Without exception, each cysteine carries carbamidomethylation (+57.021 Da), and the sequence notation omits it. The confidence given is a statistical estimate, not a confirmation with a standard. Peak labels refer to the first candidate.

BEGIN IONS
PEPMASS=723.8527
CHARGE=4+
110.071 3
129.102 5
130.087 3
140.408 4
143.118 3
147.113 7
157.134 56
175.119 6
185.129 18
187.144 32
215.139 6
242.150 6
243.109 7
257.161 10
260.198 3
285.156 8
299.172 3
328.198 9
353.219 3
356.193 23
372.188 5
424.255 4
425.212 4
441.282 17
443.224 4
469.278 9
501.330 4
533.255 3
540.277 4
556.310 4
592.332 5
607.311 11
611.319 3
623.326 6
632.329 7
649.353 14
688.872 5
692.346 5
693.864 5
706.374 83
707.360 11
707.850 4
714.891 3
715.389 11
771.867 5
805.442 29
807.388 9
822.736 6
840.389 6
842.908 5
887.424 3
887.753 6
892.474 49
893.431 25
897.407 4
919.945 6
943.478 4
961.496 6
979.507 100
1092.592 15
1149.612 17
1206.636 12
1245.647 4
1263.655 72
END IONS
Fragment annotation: 175.119 -> y(1), 501.330 -> y(4), 607.311 -> y(10)++, 707.360 -> y(12)++, 771.867 -> y(13)++, 807.388 -> y(14)++, 842.908 -> y(15)++, 919.945 -> y(17)++, 822.736 -> y(23)+++, 893.431 -> y(25)+++, 215.139 -> b(2), 840.389 -> b(17)++, 623.326 -> b(6)-NH3, 187.144 -> a(2), 110.071 -> imm(H)
Call: TLPN(deam)GRDALDGPAAEAEPEHSFDGLRR (uncertain, 40%)

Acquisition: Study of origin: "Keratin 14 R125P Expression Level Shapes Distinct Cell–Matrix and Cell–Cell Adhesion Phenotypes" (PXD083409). The specimen is from Homo sapiens. The peptides come from proteins digested with trypsin. Measured on Q Exactive HF.